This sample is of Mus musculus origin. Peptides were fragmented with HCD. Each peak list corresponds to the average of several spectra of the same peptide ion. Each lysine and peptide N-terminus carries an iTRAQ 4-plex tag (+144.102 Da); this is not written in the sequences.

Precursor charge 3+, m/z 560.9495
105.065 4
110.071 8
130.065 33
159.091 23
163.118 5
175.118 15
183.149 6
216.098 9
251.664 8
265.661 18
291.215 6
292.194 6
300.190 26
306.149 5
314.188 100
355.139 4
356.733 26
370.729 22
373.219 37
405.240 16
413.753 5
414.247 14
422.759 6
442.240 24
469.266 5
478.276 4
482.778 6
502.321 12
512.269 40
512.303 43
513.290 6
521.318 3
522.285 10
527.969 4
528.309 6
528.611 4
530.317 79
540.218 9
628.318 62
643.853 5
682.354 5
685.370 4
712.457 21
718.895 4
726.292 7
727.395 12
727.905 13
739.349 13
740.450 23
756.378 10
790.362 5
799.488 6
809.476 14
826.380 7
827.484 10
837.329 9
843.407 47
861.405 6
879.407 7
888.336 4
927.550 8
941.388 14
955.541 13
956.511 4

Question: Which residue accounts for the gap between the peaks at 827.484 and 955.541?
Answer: Measured gap 128.057 versus residue mass 128.059: a match to glutamine (Q).

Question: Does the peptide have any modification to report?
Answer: Yes, namely phosphorylation on S10.

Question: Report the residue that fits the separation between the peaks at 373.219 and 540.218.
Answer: That is a gap of 166.999, so it matches serine (S) with phosphorylation (residue mass 166.998).

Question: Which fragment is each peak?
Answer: 159.091 [imm(W)] | 175.118 [y1] | 216.098 [int(SQ)] | 265.661 [b4++] | 314.188 [b5++] | 355.139 [y5-NH3++] | 370.729 [b6++] | 373.219 [y3] | 405.240 [b7-H2O++] | 414.247 [b7++] | 469.266 [b8-H2O++] | 478.276 [b8++] | 502.321 [a4] | 512.303 [b4-H2O] | 513.290 [b4-NH3] | 530.317 [b4] | 540.218 [y4] | 628.318 [y5-H3PO4] | 712.457 [a6] | 726.292 [y5] | 740.450 [b6] | 756.378 [y6-H3PO4] | 799.488 [a7] | 809.476 [b7-H2O] | 827.484 [b7] | 837.329 [y6-NH3] | 843.407 [y7-H3PO4] | 927.550 [a8] | 941.388 [y7] | 955.541 [b8]

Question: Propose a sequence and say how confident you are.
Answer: RASAPISQWS(+79.97)PTR - 0.98